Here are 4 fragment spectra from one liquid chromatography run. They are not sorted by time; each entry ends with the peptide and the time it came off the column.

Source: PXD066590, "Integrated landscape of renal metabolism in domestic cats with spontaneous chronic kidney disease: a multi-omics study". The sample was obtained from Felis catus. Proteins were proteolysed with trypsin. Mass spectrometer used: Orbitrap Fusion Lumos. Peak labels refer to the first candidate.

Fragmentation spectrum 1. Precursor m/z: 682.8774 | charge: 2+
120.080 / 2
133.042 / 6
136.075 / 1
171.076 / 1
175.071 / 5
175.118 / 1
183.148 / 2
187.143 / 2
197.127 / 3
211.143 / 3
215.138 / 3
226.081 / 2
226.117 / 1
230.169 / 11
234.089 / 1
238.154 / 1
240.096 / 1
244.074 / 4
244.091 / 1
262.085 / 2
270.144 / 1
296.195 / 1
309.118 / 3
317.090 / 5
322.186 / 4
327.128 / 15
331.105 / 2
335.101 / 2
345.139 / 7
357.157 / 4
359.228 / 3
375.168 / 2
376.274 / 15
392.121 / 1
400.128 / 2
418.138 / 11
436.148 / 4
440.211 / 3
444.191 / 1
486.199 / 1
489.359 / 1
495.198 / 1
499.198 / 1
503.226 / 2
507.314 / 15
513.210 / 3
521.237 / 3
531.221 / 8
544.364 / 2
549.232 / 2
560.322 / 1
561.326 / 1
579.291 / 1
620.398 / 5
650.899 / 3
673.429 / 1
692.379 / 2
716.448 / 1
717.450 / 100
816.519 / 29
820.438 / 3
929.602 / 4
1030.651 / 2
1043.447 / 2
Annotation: 376.274 [y(1) +K(tmt)], 507.314 [y(2) +M], 620.398 [y(3) +L], 717.450 [y(4) +P], 816.519 [y(5) +V], 929.602 [y(6) +I], 1030.651 [y(7) +T], 175.071 [b(2) +SS], 335.101 [b(3) +C(cam)], 436.148 [b(4) +T], 549.232 [b(5) +I], 317.090 [b(3)-H2O], 418.138 [b(4)-H2O], 531.221 [b(5)-H2O], 521.237 [a(5)], 183.148 [PL-CO internal], 187.143 [TI-CO internal], 197.127 [VP internal], 211.143 [PL internal], 215.138 [TI internal], 234.089 [C(cam)T-CO internal], 244.074 [C(cam)T-H2O internal], 262.085 [C(cam)T internal], 357.157 [C(cam)TI-H2O internal], 375.168 [C(cam)TI internal], 133.042 [immonium C(cam)], 230.169 [intact tag]
Top hit: SSC(cam)TIVPLMK(tmt) - 99%
RT: 88.8 min

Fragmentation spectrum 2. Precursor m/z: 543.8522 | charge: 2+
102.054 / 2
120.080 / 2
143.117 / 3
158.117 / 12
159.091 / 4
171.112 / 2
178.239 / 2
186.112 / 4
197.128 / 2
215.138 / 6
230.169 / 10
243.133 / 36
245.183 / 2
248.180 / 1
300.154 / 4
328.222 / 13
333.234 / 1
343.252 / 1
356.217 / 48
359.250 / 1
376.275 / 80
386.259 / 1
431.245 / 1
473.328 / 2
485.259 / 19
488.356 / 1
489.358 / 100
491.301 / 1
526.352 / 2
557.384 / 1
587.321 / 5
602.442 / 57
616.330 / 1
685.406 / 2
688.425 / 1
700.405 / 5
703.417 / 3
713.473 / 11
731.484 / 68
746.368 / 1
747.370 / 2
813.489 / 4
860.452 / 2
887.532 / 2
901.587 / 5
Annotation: 376.275 [y(1) +K(tmt)], 489.358 [y(2) +L], 602.442 [y(3) +L], 731.484 [y(4) +E], 243.133 [b(2) +LE], 356.217 [b(3) +I], 485.259 [b(4) +E], 359.250 [y(1)-NH3], 713.473 [y(4)-H2O], 215.138 [a(2)], 328.222 [a(3)], 102.054 [immonium E], 230.169 [intact tag]
Top hit: LEIELLK(tmt) - 95%
RT: 161.7 min

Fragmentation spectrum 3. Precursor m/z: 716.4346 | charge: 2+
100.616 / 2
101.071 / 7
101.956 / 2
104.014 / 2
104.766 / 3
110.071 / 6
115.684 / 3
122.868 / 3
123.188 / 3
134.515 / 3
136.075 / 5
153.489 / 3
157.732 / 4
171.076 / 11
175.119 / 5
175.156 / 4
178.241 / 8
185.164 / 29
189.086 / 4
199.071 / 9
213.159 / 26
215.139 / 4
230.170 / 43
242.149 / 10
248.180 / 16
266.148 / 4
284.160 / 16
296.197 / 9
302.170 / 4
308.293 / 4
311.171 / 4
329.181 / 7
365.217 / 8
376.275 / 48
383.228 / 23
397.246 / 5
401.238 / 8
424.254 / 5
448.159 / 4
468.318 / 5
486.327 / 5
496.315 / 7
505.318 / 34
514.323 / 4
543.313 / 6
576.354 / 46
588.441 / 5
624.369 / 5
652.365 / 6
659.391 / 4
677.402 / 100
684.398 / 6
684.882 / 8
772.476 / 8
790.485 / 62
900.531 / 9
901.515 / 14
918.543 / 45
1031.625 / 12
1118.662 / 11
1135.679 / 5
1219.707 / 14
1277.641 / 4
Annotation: 376.275 [y(1) +K(tmt)], 505.318 [y(2) +E], 576.354 [y(3) +A], 677.402 [y(4) +T], 790.485 [y(5) +L], 918.543 [y(6) +Q], 1031.625 [y(7) +L], 1118.662 [y(8) +S], 1219.707 [y(9) +T], 213.159 [b(2) +VI], 401.238 [b(4) +TS], 514.323 [b(5) +L], 659.391 [y(4)-H2O], 772.476 [y(5)-H2O], 900.531 [y(6)-H2O], 901.515 [y(6)-NH3], 296.197 [b(3)-H2O], 383.228 [b(4)-H2O], 496.315 [b(5)-H2O], 624.369 [b(6)-H2O], 185.164 [a(2)], 486.327 [a(5)], 171.076 [TS-H2O internal], 189.086 [TS internal], 215.139 [IT internal], 242.149 [LQ internal], 284.160 [ITS-H2O internal], 302.170 [ITS internal], 311.171 [SLQ-H2O internal], 329.181 [SLQ internal], 101.071 [immonium Q], 230.170 [intact tag]
Top hit: VITSLQLTAEK(tmt) - 99%
RT: 77.1 min

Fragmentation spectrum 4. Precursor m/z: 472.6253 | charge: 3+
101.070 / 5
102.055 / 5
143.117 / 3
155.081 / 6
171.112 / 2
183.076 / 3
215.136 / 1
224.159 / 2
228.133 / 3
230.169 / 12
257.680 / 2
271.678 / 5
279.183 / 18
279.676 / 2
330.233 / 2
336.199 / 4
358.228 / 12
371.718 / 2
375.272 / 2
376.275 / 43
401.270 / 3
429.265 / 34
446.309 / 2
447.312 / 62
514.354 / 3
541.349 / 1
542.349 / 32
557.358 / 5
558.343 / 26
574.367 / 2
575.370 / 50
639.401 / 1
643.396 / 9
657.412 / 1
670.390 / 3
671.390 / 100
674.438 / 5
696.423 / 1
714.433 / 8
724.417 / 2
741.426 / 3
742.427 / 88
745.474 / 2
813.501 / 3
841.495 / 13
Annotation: 376.275 [y(1) +K(tmt)], 447.312 [y(2) +A], 224.159 [y(2)(2+)], 575.370 [y(3) +Q], 674.438 [y(4) +V], 745.474 [y(5) +A], 358.228 [b(1) +(tmt)-Q], 429.265 [b(2) +A], 542.349 [b(3) +L], 671.390 [b(4) +E], 742.427 [b(5) +A], 841.495 [b(6) +V], 557.358 [y(3)-H2O], 558.343 [y(3)-NH3], 279.676 [y(3)-NH3(2+)], 657.412 [y(4)-NH3], 724.417 [b(5)-H2O], 330.233 [a(1)], 401.270 [a(2)], 514.354 [a(3)], 643.396 [a(4)], 714.433 [a(5)], 813.501 [a(6)], 143.117 [AV-CO internal], 171.112 [AV internal], 228.133 [VQ internal], 101.070 [immonium Q], 102.055 [immonium E], 230.169 [intact tag]
Top hit: (tmt)-QALEAVQAK(tmt) - 99%
RT: 48.4 min